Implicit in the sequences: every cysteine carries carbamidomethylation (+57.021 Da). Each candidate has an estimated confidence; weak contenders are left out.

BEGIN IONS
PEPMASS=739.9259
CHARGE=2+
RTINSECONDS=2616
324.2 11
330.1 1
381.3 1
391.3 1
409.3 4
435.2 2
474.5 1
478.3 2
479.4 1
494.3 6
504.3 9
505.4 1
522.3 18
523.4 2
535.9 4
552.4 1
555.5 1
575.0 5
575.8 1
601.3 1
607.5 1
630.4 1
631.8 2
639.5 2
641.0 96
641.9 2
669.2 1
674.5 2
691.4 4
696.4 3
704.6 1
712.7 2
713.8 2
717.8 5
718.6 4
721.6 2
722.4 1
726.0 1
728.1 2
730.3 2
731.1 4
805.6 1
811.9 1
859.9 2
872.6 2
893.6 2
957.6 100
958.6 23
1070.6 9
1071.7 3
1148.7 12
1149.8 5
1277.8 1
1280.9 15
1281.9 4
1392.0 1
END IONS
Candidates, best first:
* PTPLLPGEAETILK (confidence 90%)
Modified residues: none | Formula: C68H115N15O21 | Mass error: -1.3 ppm | Share of listed intensity explained: 77% | Bond coverage: 5 of 13 | Source protein: Transcription termination/antitermination protein NusG (nusG, Q06795) | Protein positions: 98-111 | Precursor neutral mass: 1477.837 Da
Annotated peaks:
409.3: b4+
494.3: a5+
504.3: b5-H2O+
505.4: b5-H2O+ 13C
522.3: b5+
523.4: b5+ 13C
535.9: y10++
641.0: y12++
674.5: y6+
691.4: y13++
731.1: parent-H2O++
957.6: y9+
958.6: y9+ 13C
1070.6: y10+
1071.7: y10+ 13C
1280.9: y12+
1281.9: y12+ 13C

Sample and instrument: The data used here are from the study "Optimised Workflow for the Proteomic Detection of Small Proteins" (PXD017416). The sample was prepared from Bacillus subtilis subsp. subtilis str. 168. The proteins had been digested by trypsin. Ions fragmented via CID. Expect fragment mass errors of up to 0.5 m/z.